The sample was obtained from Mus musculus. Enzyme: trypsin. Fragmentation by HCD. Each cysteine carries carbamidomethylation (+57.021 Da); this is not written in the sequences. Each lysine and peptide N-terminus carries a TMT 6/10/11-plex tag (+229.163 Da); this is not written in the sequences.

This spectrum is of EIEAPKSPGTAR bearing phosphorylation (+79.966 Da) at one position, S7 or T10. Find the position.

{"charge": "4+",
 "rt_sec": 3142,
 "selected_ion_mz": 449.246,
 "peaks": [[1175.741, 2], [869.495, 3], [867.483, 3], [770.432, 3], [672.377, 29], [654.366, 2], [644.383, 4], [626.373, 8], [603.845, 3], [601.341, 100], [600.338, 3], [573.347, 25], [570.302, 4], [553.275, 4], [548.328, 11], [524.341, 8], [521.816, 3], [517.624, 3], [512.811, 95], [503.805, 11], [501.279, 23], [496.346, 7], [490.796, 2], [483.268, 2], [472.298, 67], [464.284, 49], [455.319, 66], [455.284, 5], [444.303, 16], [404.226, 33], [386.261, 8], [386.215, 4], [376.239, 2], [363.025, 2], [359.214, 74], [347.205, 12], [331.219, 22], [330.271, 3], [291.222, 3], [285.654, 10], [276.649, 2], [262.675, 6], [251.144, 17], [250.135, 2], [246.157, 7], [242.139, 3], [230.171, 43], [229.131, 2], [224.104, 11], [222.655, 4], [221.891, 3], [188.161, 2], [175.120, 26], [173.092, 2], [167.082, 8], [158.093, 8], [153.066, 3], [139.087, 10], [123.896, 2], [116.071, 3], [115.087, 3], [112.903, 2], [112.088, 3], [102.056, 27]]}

The ion evidence from y5++ at 251.144, y4 at 404.226 and y5 at 501.279 matches a modified S7 and not a modification on T10. EIEAPKS[+79.9663]PGTAR, with S7 as the site.

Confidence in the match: 99%
Peak labels:
102.056,imm. E
112.088,imm. R-NH3
158.093,y1-NH3
173.092,internal-TA
175.120,y1
229.131,y2-NH3
230.171,cleaved tag
242.139,y5-H2O++
246.157,y2
251.144,y5++
285.654,y6-H3PO4++
331.219,a1
347.205,y3
359.214,b1
386.215,y4-H2O
404.226,y4
444.303,a2
455.319,internal-PK
464.284,y7-H3PO4++
472.298,b2
483.268,y5-H2O
501.279,y5
512.811,y8-H3PO4++
548.328,y9-H3PO4++
570.302,y6-H3PO4
573.347,a3
601.341,b3
644.383,a4
654.366,b4-H2O
672.377,b4